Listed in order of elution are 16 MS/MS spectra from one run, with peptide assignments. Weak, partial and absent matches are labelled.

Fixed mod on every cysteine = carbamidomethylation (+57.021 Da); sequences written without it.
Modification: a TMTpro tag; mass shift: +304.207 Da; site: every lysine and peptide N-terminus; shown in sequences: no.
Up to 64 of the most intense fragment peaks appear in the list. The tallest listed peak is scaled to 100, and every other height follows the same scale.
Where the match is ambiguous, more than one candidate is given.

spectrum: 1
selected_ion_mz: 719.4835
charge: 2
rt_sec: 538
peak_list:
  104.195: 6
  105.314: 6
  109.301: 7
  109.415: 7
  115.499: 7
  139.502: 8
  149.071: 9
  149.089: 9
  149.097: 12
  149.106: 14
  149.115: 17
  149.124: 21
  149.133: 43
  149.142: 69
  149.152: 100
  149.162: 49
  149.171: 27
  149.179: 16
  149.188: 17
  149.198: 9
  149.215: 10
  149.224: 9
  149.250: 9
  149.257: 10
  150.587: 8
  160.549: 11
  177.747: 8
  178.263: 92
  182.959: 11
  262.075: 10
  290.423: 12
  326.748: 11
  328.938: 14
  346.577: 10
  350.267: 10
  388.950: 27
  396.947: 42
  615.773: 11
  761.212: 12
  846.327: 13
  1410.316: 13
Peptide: no peptide assigned
Observed mass: 1436.952 Da

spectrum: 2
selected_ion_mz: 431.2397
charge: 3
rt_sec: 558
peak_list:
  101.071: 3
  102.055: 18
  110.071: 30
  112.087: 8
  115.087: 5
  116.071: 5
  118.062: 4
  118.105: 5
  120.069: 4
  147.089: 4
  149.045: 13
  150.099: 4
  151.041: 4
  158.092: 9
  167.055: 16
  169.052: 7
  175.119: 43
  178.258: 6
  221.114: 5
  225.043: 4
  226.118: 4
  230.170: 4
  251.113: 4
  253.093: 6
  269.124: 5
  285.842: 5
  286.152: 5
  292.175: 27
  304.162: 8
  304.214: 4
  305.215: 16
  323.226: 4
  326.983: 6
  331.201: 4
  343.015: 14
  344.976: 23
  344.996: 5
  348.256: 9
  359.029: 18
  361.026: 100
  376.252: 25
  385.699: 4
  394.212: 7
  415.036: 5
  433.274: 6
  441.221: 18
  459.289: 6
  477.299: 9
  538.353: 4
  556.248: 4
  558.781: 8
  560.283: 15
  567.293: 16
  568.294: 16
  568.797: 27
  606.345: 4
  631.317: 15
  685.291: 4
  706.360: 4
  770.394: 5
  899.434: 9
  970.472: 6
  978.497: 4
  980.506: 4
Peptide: AERAEQQR (likely)
Observed mass: 1290.697 Da
Annotation: {"Q immonium": 101.071, "E immonium": 102.055, "R-NH3 immonium": 112.087, "y(1)-NH3": 158.092, "y(1)": 175.119, "y(2)-NH3": 286.152, "intact tag": 305.215, "b(3)++": 331.201, "a(1)": 348.256, "b(1)": 376.252, "y(6)-NH3++": 385.699, "y(6)++": 394.212, "a(2)": 477.299, "y(4)": 560.283, "y(5)": 631.317, "y(6)-NH3": 770.394, "y(7)-NH3": 899.434}

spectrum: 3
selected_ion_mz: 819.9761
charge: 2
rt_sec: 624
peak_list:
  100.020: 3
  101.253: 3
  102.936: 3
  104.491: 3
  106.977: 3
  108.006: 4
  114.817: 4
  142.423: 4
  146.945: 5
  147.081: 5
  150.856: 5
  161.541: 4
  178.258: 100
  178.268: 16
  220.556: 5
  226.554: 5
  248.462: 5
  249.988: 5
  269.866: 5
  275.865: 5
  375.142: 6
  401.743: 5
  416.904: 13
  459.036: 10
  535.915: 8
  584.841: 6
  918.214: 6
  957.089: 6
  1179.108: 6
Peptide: no peptide assigned
Observed mass: 1637.938 Da

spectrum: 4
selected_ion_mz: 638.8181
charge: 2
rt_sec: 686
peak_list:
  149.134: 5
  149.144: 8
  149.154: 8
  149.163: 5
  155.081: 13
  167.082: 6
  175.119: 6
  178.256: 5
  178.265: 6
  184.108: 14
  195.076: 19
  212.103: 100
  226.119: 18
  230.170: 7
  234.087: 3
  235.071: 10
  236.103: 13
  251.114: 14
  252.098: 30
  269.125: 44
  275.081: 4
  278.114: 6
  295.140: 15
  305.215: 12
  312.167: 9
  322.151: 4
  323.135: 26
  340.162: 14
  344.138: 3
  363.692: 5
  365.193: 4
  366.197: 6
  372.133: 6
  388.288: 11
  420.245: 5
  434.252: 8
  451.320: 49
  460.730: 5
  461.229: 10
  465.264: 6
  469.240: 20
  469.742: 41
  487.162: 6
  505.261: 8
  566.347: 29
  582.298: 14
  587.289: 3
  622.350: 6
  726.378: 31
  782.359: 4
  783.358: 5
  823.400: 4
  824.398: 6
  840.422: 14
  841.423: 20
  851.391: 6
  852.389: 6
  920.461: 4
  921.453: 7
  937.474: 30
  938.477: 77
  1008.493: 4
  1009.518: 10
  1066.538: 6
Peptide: no peptide assigned
Observed mass: 1275.622 Da

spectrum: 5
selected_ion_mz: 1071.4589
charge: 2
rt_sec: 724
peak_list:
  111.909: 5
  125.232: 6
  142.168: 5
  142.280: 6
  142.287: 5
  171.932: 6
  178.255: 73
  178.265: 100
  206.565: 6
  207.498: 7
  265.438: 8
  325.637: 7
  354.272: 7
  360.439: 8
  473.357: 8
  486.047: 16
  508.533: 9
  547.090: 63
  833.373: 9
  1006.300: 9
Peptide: no peptide assigned
Observed mass: 2140.903 Da

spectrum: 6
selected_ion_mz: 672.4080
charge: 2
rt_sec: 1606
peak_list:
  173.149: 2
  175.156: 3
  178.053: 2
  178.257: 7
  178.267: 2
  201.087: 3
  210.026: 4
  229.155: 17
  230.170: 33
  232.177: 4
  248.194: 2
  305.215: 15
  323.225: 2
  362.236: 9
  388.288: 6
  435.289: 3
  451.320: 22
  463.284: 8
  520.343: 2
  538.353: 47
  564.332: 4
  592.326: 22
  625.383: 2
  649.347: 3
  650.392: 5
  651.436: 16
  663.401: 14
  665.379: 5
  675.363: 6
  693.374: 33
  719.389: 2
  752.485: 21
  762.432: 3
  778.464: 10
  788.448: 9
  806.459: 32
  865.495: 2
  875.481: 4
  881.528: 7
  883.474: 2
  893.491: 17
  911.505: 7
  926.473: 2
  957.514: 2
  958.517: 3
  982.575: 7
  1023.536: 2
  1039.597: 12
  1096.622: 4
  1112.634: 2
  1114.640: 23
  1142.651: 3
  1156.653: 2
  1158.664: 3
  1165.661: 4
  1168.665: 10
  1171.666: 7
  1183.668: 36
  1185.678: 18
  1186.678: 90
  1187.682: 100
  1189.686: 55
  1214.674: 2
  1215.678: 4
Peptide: GTETISK (very likely)
Calculated monoisotopic mass: 1342.7953 Da | Matched intensity: 39% | Observed mass: 1342.801 Da
Annotation: {"intact tag": 305.215, "b(1)": 362.236, "a(2)": 435.289, "y(1)": 451.320, "b(2)": 463.284, "y(2)-H2O": 520.343, "y(2)": 538.353, "a(3)": 564.332, "b(3)": 592.326, "y(3)": 651.436, "parent-H2O++": 663.401, "a(4)": 665.379, "b(4)-H2O": 675.363, "b(4)": 693.374, "y(4)": 752.485, "a(5)": 778.464, "b(5)-H2O": 788.448, "b(5)": 806.459, "a(6)": 865.495, "b(6)-H2O": 875.481, "y(5)": 881.528, "b(6)": 893.491, "y(6)": 982.575}

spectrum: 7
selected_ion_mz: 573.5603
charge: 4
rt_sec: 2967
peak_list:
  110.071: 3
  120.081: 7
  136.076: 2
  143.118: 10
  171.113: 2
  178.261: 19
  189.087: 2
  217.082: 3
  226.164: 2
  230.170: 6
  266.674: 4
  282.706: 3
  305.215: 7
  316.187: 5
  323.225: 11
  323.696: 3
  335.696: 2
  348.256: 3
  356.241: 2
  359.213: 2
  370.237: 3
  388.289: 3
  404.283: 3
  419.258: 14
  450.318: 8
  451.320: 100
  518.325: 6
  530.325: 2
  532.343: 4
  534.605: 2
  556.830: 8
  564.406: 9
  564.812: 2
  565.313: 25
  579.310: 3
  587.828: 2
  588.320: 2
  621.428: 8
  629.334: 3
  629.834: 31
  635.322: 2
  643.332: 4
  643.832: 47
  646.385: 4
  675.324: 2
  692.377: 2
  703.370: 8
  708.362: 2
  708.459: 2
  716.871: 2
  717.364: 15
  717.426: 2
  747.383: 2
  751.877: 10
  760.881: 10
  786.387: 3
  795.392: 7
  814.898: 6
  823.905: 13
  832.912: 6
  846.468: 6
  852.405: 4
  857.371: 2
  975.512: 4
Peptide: no peptide assigned
Observed mass: 2290.212 Da

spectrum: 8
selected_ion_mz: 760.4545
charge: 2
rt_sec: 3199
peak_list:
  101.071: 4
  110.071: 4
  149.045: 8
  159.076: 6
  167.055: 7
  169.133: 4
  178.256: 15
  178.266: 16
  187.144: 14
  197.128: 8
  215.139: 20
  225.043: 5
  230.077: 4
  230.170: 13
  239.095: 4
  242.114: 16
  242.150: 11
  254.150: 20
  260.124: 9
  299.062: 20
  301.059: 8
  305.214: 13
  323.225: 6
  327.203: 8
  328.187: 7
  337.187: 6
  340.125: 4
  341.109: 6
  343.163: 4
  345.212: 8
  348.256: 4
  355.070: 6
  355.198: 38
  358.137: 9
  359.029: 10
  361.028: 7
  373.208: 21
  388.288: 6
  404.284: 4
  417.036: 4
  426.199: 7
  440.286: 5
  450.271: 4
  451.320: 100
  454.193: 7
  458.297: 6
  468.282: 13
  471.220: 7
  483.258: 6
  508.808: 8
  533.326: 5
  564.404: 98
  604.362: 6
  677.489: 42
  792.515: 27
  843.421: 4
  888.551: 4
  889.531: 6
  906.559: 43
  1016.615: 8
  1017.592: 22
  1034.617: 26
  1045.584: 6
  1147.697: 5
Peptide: no peptide assigned
Observed mass: 1518.894 Da

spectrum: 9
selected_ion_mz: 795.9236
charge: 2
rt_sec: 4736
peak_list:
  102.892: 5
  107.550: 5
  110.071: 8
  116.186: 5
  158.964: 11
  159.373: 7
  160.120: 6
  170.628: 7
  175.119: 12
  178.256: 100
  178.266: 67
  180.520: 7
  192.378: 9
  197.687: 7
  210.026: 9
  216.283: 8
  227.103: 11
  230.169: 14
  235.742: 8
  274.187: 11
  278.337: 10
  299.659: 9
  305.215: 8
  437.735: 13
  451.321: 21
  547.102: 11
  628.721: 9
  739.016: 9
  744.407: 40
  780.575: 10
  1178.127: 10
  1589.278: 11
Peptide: no peptide assigned
Observed mass: 1589.833 Da

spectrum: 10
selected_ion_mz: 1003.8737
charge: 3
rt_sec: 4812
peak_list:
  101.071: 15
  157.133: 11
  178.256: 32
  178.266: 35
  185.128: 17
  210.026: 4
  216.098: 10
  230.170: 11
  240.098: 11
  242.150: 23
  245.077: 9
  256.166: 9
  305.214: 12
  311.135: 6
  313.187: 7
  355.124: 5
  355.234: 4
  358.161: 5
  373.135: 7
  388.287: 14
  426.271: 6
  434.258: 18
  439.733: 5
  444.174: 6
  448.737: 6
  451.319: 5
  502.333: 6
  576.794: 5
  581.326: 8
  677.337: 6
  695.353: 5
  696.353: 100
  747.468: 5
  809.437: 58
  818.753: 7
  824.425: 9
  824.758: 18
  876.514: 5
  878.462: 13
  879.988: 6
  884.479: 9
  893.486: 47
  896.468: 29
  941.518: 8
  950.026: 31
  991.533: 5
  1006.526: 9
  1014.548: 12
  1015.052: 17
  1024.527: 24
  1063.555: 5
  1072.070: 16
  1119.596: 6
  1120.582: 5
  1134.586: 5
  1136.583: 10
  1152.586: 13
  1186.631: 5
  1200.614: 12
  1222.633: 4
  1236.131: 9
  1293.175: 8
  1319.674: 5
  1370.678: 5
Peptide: no confident match
Observed mass: 3008.599 Da

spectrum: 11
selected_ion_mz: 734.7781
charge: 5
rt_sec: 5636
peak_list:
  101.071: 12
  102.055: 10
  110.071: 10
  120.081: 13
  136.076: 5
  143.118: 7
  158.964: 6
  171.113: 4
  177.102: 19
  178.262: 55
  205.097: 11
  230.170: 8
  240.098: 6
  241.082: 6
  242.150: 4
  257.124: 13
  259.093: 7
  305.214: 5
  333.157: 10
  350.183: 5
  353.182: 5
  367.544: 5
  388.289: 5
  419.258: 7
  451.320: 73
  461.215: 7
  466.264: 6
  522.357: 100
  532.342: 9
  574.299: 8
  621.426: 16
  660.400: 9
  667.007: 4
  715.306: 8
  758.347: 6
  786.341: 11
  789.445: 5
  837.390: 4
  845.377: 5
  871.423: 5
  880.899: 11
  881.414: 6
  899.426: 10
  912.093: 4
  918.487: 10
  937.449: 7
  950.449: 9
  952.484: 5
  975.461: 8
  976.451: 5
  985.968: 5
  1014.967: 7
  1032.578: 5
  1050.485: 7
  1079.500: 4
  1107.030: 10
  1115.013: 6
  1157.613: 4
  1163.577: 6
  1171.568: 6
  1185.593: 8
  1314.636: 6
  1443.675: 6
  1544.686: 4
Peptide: no reliable match
Observed mass: 3668.854 Da

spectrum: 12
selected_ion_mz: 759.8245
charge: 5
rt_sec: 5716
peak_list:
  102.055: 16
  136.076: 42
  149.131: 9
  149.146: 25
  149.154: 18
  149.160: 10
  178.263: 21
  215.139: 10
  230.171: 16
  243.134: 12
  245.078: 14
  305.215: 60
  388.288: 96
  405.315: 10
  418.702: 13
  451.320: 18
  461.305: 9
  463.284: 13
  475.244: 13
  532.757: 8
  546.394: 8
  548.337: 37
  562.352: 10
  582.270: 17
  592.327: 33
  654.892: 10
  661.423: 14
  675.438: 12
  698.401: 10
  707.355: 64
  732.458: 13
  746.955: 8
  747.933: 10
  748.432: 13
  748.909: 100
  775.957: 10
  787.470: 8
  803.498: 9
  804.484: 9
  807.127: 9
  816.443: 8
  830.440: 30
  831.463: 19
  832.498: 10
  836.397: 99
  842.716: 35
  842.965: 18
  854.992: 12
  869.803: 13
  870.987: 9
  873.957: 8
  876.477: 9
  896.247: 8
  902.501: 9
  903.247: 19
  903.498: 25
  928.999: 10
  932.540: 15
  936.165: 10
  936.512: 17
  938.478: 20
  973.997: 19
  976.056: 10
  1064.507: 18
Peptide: unassigned
Observed mass: 3794.086 Da

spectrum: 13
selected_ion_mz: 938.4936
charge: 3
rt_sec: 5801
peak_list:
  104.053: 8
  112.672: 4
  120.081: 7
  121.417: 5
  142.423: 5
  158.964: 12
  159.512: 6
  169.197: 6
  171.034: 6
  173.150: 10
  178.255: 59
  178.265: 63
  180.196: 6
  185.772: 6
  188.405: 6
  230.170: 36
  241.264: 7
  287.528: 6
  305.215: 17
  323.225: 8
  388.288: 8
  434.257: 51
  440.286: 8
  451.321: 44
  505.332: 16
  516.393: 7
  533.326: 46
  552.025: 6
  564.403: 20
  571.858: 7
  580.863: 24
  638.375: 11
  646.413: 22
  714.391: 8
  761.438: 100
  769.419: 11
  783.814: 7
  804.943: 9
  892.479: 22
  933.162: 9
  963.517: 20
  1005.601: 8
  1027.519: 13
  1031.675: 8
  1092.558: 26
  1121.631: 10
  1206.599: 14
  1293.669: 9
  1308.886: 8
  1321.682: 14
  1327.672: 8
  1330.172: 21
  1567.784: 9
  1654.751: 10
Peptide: no reliable match
Observed mass: 2812.459 Da

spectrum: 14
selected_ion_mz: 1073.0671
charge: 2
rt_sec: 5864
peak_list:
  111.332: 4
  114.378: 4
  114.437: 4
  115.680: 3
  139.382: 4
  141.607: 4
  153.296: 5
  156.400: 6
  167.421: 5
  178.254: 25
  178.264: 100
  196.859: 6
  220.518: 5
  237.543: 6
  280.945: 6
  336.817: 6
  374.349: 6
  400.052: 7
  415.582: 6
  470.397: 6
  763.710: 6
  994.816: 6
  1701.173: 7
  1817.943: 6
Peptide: unidentified
Observed mass: 2144.120 Da

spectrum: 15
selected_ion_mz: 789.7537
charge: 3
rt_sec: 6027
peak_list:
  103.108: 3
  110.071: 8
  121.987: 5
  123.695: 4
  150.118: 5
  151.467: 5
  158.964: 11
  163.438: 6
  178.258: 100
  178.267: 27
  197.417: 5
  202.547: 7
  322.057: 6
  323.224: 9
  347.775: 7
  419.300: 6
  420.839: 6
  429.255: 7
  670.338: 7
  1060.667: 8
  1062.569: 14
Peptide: not identified
Observed mass: 2366.239 Da

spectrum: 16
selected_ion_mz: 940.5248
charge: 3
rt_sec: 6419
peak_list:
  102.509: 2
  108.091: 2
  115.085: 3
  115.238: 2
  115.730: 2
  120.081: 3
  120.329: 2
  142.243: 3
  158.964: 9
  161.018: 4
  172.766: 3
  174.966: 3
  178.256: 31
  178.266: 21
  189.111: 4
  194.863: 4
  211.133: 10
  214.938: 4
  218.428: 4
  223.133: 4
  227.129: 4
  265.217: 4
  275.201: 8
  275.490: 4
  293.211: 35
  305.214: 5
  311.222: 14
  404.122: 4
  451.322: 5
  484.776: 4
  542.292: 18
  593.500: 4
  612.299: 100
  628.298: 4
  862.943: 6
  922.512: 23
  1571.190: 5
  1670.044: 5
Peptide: unknown
Observed mass: 2818.553 Da

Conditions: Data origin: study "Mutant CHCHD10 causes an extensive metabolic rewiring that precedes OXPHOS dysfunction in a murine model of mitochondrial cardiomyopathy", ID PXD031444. The biological material was derived from Mus musculus. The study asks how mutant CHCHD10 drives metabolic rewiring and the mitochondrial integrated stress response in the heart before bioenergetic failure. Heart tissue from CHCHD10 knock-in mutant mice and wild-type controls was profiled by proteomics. Experimental condition: material: heart. Enzyme used for proteolysis: trypsin. Fragment spectra were generated by HCD and measured on Orbitrap Fusion Lumos.